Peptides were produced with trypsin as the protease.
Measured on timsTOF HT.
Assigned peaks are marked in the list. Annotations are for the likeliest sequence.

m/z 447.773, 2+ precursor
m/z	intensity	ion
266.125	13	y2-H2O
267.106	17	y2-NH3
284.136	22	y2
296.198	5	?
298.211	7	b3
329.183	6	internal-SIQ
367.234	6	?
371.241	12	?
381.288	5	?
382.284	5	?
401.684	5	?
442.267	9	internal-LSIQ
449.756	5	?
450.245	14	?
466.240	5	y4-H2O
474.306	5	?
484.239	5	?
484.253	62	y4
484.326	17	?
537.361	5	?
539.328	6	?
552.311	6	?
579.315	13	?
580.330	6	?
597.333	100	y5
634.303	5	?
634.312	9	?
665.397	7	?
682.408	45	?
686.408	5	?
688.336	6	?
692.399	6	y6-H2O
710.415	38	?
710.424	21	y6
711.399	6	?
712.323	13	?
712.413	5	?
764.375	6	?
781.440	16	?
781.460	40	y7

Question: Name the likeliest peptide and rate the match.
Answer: LAILSIQH
Confidence in the match: secure, 99%
Next best: -